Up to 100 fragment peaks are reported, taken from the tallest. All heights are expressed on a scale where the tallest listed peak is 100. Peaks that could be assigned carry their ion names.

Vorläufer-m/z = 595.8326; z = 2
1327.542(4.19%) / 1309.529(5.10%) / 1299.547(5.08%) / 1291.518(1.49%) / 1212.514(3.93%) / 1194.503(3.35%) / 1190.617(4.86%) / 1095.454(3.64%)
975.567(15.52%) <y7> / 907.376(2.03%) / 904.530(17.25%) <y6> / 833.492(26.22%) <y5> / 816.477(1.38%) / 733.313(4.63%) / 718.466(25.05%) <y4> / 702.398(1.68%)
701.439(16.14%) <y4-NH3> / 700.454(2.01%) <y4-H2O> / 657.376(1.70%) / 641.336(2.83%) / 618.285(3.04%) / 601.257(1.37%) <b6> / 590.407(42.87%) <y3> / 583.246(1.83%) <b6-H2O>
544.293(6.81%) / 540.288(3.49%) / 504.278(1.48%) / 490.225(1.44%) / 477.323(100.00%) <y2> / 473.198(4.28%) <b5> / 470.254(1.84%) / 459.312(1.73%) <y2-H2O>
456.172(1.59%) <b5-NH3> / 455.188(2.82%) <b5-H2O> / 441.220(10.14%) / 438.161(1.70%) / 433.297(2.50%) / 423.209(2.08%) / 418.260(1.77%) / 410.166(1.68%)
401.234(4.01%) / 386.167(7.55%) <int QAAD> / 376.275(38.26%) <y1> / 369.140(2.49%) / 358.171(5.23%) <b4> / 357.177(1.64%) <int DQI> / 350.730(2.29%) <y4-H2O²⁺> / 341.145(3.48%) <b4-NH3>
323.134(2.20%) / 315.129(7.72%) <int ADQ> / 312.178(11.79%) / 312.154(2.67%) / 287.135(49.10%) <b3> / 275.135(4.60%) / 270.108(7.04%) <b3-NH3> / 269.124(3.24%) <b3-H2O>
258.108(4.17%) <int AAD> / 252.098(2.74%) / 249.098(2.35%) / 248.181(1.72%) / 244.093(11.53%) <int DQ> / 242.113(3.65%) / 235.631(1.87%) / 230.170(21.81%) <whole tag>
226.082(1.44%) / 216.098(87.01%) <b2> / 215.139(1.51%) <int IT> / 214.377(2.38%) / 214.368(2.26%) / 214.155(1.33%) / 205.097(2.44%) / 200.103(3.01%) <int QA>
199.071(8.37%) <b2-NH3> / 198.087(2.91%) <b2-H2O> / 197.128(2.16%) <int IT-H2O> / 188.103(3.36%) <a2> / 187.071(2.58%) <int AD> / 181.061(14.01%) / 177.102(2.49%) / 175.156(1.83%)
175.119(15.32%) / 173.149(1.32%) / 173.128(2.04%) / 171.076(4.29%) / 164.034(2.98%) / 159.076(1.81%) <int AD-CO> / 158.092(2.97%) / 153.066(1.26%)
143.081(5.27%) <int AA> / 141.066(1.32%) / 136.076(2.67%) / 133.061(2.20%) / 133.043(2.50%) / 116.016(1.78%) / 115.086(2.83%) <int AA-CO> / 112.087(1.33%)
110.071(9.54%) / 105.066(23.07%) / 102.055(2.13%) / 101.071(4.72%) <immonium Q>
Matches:
- SQAADQITK(tmt) - 0.99
Precursor mass error: +0.1 ppm
Backbone bonds with an ion: 7 of 8
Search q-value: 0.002
Protein: Succinate--CoA ligase [GDP-forming] subunit beta, mitochondrial (SUCLG2, Q96I99)
Protein's organism: Homo sapiens
Order taken from the database: S1-Q2

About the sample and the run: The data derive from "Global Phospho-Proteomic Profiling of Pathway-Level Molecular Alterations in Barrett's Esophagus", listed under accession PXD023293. Species of origin: Homo sapiens. Sample conditions: material: esophageal biopsy; multiplexed: Barrett's esophagus, paired adjacent normal and non-Barrett's control biopsies. Proteolysis: trypsin. The experiment used Q Exactive HF-X as its mass spectrometer. Note that fragments of known charge are reported as if singly charged.